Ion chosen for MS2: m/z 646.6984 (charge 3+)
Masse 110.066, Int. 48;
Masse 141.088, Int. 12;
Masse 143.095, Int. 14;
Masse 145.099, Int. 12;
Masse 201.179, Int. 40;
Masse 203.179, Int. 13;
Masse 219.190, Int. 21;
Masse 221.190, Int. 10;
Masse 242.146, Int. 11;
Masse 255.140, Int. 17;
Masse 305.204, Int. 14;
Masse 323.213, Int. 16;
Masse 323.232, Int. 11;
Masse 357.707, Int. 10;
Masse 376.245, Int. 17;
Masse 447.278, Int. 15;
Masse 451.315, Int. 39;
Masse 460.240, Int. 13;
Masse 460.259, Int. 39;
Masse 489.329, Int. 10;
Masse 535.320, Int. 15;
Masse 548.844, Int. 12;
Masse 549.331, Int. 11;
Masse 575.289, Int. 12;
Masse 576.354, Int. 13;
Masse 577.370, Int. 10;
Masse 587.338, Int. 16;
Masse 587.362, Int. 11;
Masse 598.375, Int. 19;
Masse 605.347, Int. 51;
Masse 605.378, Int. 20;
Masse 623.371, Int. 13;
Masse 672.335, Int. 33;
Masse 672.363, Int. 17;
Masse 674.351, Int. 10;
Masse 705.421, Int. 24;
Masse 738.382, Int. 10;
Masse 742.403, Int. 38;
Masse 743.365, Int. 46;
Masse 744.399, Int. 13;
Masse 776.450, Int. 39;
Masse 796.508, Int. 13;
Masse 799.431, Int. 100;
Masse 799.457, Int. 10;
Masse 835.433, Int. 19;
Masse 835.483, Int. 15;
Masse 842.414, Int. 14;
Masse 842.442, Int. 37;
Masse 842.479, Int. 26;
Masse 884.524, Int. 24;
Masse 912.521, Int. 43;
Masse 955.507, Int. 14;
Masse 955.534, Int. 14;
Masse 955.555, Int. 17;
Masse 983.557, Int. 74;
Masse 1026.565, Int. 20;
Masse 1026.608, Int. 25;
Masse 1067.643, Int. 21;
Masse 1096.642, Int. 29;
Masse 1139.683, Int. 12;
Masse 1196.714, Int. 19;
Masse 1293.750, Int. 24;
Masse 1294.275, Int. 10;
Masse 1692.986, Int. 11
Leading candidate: [iTRAQ8plex]-AASAHGLALVAPDTSPR
Probability correct: 99%
Next best: nothing close
Formula: C77[13C]7H140N25[15N]O26 | Precursor mass error: +5.0 ppm | Share of listed intensity explained: 44% | Backbone bonds with an ion: 12 of 16 | Residues the ladder does not order: S3-A4, T14-R17
Explained peaks: 799.43 -> b6, 983.56 -> b8, 605.35 -> b4, 743.37 -> y7, 912.52 -> b7, 460.26 -> y4, 742.40 -> b5, 842.44 -> y8, 672.34 -> y6, 1096.64 -> b9, 884.52 -> a7, 1026.57 -> y10, 255.14 -> y2-NH3, 376.25 -> b1, 587.34 -> b4-H2O, 447.28 -> b2, 955.53 -> y9, 575.29 -> y5

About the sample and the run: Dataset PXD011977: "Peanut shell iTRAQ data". The biological source of the sample is Arachis hypogaea. Sample conditions: run type: fraction series; material: shell; extract: high-pH reversed-phase peptide fraction; itraq channels: mixed treatment conditions. The enzyme used for digestion was trypsin. Data were collected on TripleTOF 5600.